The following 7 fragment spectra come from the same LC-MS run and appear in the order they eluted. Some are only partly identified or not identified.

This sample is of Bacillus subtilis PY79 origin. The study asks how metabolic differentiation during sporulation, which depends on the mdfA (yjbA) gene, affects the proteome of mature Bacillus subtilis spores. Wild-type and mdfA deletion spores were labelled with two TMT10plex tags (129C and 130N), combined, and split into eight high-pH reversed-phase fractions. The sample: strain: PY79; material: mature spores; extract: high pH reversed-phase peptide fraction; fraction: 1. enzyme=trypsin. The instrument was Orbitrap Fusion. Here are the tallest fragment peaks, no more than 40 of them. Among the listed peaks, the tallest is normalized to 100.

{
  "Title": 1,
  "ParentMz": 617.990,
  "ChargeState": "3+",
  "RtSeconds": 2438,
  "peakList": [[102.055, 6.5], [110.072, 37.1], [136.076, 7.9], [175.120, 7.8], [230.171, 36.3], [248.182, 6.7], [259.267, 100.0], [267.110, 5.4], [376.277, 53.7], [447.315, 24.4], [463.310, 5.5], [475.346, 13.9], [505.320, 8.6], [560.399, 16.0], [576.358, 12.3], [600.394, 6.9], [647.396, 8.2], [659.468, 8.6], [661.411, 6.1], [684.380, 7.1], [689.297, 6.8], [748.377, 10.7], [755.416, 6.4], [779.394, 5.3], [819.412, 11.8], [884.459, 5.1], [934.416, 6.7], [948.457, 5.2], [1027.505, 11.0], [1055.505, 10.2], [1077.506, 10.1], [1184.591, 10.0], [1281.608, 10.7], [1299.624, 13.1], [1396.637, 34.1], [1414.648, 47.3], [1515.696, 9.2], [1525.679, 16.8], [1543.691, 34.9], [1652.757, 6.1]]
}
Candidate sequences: {"(tmt)-M(ox)LEEAEQQAAEK(tmt) via the M+1 peak": "90%", "(tmt)-M(ox)LEEAEQ(deam)QAAEK(tmt)": "5%"}
Deamidation and a 13C precursor both add about 1 Da.
Ions assigned (best match): {"imm(E)": 102.055, "intact tag": 230.171, "y1": 376.277, "y2": 505.320, "y3": 576.358, "y4": 647.396, "b4-CH4SO": 684.380, "b4": 748.377, "b5-CH4SO": 755.416, "b5": 819.412, "b6-CH4SO": 884.459, "b6": 948.457}

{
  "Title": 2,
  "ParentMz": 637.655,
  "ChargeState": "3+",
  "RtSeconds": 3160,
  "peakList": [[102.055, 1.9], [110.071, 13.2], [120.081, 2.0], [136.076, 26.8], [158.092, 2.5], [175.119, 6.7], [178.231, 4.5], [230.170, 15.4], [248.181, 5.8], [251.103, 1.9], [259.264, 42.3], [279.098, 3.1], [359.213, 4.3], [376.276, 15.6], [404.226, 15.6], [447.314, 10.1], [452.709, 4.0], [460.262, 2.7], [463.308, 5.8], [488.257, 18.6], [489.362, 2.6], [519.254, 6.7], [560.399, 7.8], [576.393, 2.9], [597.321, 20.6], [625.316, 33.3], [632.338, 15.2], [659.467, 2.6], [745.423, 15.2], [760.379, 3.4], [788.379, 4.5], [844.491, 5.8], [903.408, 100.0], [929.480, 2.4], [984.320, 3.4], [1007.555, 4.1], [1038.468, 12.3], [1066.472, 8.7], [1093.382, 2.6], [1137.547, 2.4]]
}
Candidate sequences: {"(tmt)-EEHYDYVILDTAGR via the M+1 peak": "99%"}
Ions assigned: {"imm(E)": 102.055, "imm(H)": 110.071, "imm(Y)": 136.076, "y1-NH3": 158.092, "y1": 175.119, "intact tag": 230.170, "int(YD-CO)": 251.103, "int(YD)": 279.098, "b1": 359.213, "y4": 404.226, "a2": 460.262, "b2": 488.257, "y5": 519.254, "a3": 597.321, "b3": 625.316, "y6": 632.338, "y7": 745.423, "b4": 788.379, "y8": 844.491, "b5": 903.408, "y9": 1007.555, "b6": 1066.472}

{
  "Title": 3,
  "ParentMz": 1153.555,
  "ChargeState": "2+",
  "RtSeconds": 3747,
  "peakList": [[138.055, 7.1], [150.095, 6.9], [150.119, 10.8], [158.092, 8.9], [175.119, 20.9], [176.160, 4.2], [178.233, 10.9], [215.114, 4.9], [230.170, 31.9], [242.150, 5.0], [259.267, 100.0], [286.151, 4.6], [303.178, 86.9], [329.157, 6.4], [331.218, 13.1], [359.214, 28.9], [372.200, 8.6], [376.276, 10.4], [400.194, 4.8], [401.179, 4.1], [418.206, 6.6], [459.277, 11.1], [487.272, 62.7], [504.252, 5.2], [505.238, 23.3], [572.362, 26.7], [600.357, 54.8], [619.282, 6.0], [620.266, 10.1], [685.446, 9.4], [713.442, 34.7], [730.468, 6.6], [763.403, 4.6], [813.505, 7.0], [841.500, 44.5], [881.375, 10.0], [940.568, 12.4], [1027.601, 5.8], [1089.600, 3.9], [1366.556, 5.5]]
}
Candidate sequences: {"(tmt)-EQLIQVSGPENFDDSN(deam)AGR": "98%"}
Ions assigned: {"y1-NH3": 158.092, "y1": 175.119, "y2-NH3": 215.114, "intact tag": 230.170, "int(QL)": 242.150, "y3-NH3": 286.151, "y3": 303.178, "a1": 331.218, "b1": 359.214, "y4-H2O": 400.194, "y4-NH3": 401.179, "y4": 418.206, "a2": 459.277, "b2": 487.272, "y5": 505.238, "a3": 572.362, "b3": 600.357, "y6": 620.266, "a4": 685.446, "b4": 713.442, "a5": 813.505, "b5": 841.500, "b6": 940.568, "b7": 1027.601, "y13": 1366.556}

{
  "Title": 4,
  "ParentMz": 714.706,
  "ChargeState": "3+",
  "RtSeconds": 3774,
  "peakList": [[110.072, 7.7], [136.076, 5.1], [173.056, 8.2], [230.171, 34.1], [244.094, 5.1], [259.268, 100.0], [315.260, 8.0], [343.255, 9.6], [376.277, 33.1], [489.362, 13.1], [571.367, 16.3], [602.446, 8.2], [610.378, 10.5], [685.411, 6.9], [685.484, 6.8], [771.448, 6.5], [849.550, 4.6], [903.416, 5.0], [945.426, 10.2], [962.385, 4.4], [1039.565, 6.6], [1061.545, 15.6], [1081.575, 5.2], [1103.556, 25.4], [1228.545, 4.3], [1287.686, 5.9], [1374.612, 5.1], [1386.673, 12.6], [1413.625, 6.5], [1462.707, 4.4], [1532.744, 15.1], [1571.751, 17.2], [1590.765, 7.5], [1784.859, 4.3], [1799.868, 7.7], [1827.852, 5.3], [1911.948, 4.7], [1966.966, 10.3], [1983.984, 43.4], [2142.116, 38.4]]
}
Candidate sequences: {"(tmt)-LLDNAPADVQEDAYK(tmt) and a sodium ion in place of a proton (+21.982 Da), position not fixed by the fragments": "90%"}
Ions assigned: {"imm(Y)": 136.076, "intact tag": 230.171, "a1": 315.260, "b1": 343.255, "y1": 376.277, "b3": 571.367, "y3": 610.378, "b4": 685.411, "b8": 1061.545, "y7": 1081.575, "y10": 1386.673, "b12": 1532.744, "y12": 1571.751, "y14": 1799.868, "p": 2142.116}

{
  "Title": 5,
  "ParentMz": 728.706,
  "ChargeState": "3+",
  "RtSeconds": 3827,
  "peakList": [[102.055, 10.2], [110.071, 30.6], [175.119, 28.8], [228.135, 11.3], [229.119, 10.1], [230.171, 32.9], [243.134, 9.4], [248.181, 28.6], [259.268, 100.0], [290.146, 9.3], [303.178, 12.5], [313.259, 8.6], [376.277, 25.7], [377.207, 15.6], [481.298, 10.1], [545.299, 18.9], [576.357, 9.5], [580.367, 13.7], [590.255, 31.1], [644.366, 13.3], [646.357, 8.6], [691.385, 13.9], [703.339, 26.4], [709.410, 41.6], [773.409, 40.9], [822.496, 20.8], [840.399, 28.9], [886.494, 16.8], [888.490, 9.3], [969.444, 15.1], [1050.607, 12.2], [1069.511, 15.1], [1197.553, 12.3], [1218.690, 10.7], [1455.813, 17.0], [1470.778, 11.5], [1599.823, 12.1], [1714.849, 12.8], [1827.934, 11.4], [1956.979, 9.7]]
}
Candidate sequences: {"(tmt)-M(ox)PAVELVEVEHLGNEDR via the M+2 peak": "99%"}
Ions assigned: {"imm(E)": 102.055, "imm(H)": 110.071, "y1": 175.119, "intact tag": 230.171, "y2": 290.146, "b1": 377.207, "b3-CH4SO": 481.298, "b3": 545.299, "b4-CH4SO": 580.367, "y5": 590.255, "b4": 644.366, "y6": 703.339, "b5-CH4SO": 709.410, "b5": 773.409, "b6-CH4SO": 822.496, "y7": 840.399, "b6": 886.494, "y8": 969.444, "b8-CH4SO": 1050.607, "y10": 1197.553}

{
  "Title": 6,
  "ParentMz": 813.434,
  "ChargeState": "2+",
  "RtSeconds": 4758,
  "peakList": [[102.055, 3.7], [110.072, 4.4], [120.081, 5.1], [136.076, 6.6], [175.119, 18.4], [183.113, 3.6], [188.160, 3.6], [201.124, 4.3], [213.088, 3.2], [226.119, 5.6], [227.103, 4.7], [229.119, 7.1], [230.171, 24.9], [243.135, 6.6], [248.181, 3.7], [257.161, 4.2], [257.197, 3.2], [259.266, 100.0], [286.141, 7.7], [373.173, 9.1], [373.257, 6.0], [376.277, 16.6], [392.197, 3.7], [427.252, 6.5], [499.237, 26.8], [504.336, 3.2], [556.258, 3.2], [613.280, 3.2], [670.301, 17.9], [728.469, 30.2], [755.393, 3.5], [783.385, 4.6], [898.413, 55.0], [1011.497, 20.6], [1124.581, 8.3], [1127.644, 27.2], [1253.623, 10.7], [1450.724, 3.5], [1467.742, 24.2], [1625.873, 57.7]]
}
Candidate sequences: {"(tmt)-N(-nh3)GDGGGIDLLEVVR": "70%", "something else": "30%"}
Ions assigned: {"imm(E)": 102.055, "y1": 175.119, "int(ID-CO)": 201.124, "int(ID)": 229.119, "intact tag": 230.171, "int(LE)": 243.135, "y2-NH3": 257.161, "int(GID)": 286.141, "y3": 373.257, "b3": 499.237, "b4": 556.258, "b5": 613.280, "b6": 670.301, "y6": 728.469, "a7": 755.393, "b7": 783.385, "b8": 898.413, "b9": 1011.497, "b10": 1124.581, "y11": 1127.644, "b11": 1253.623, "p": 1625.873}

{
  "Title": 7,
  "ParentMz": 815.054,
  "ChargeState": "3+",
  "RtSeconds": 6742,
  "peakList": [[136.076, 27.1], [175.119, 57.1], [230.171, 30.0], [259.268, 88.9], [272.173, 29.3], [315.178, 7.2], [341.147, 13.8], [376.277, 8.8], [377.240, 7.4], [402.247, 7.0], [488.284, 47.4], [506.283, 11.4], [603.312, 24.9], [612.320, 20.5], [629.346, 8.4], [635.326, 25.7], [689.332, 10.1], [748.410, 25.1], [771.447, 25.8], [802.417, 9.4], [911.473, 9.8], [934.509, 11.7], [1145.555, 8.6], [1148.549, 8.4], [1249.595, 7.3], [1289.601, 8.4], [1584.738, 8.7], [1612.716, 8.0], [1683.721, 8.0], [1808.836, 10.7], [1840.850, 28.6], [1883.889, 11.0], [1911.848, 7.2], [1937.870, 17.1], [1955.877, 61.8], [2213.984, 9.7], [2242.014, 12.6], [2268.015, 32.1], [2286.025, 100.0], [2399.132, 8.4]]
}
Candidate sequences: {"(tmt)-FEELYNETATYIDDLAER, carrying a sodium ion in place of a proton (+21.982 Da) at an undetermined site": "90%"}
Ions assigned: {"imm(Y)": 136.076, "y1": 175.119, "intact tag": 230.171, "b1": 377.240, "y4": 488.284, "b2": 506.283, "y5": 603.312, "b3": 635.326, "b4": 748.410, "b5": 911.473, "y15": 1808.836, "b13": 1840.850, "y16": 1937.870, "b14": 1955.877}